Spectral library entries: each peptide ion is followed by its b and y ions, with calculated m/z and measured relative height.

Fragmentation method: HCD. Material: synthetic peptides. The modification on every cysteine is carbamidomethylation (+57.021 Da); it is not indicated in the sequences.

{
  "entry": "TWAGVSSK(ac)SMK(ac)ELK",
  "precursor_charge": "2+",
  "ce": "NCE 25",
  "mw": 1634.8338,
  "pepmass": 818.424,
  "peaks": [[147.113,6.0,"y1+"],[260.197,5.0,"y2+"],[288.134,48.0,"b2+"],[359.171,17.0,"b3+"],[389.239,7.0,"y3+"],[416.193,16.0,"b4+"],[515.261,17.0,"b5+"],[559.345,7.0,"y4+"],[561.297,5.0,"y9++"],[602.293,5.0,"b6+"],[639.342,3.0,"y11++"],[674.861,27.0,"y12++"],[689.325,2.0,"b7+"],[690.385,6.0,"y5+"],[767.900,7.0,"y13++"],[777.417,25.0,"y6+"],[859.431,3.0,"b8+"],[947.523,12.0,"y7+"],[1034.555,26.0,"y8+"],[1121.587,100.0,"y9+"],[1220.656,11.0,"y10+"],[1247.609,2.0,"b11+"],[1277.677,47.0,"y11+"],[1348.714,58.0,"y12+"],[1376.651,2.0,"b12+"],[1489.736,2.0,"b13+"]]
}

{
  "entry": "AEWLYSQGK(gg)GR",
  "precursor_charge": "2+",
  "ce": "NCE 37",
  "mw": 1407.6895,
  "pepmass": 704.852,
  "peaks": [[175.119,8.0,"y1+"],[201.087,15.0,"b2+"],[232.140,8.0,"y2+"],[387.166,27.0,"b3+"],[474.278,4.0,"y3+"],[500.250,8.0,"b4+"],[531.300,21.0,"y4+"],[659.358,14.0,"y5+"],[746.390,67.0,"y6+"],[909.454,100.0,"y7+"],[1022.538,37.0,"y8+"],[1208.617,11.0,"y9+"]]
}

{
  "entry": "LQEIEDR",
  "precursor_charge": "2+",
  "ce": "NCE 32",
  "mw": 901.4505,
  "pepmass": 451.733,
  "peaks": [[175.119,27.0,"y1+"],[242.150,27.0,"b2+"],[266.640,4.0,"y4++"],[290.146,23.0,"y2+"],[371.193,5.0,"b3+"],[395.190,1.0,"y6++"],[419.188,20.0,"y3+"],[532.273,31.0,"y4+"],[661.315,100.0,"y5+"],[789.374,17.0,"y6+"]]
}